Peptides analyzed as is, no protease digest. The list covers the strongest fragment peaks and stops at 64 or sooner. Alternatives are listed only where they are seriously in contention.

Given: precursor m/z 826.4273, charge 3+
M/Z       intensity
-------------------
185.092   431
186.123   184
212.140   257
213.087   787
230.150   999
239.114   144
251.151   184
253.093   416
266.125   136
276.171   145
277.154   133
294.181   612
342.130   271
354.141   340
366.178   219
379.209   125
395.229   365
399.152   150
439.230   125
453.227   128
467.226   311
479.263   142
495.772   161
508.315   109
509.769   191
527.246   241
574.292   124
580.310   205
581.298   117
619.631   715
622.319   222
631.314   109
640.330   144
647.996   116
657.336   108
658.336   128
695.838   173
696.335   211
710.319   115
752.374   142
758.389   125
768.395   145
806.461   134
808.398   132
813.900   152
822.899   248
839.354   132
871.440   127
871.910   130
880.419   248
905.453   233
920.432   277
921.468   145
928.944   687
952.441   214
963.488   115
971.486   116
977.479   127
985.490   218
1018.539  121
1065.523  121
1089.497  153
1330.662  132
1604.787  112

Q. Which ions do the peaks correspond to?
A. 294.181 (y2 +KF) | 395.229 (y3 +T) | 508.315 (y4 +I) | 213.087 (b2 +PD) | 342.130 (b3 +E) | 399.152 (b4 +G) | 527.246 (b5 +K) | 640.330 (b6 +L) | 768.395 (b7 +Q) | 905.453 (b8 +H) | 453.227 (b8(2+)) | 1018.539 (b9 +L) | 509.769 (b9(2+)) | 574.292 (b10(2+) +E) | 631.314 (b11(2+) +N) | 695.838 (b12(2+) +E) | 752.374 (b13(2+) +L) | 1604.787 (b14 +T) | 871.440 (b15(2+) +H) | 928.944 (b16(2+) +D) | 985.490 (b17(2+) +I) | 276.171 (y2-H2O) | 277.154 (y2-NH3) | 479.263 (y8-NH3(2+)) | 657.336 (y11-NH3(2+)) | 622.319 (b6-H2O) | 920.432 (b16-NH3(2+)) | 185.092 (a2) | 186.123 (internal GK) | 212.140 (internal TK-H2O) | 230.150 (internal TK) | 239.114 (internal TH) | 251.151 (internal HL) | 253.093 (internal HD) | 266.125 (internal QH) | 354.141 (internal THD) | 366.178 (internal HDI) | 379.209 (internal LQH) | 467.226 (internal LTHD) | 696.335 (b12(2+) 13C)

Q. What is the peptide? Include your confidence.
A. PDEGKLQHLENELTHDIITKF
Match probability: 99%
Could also be: none

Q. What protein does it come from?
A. Alpha-1-antitrypsin (SERPINA1, P01009), residues 279 to 299.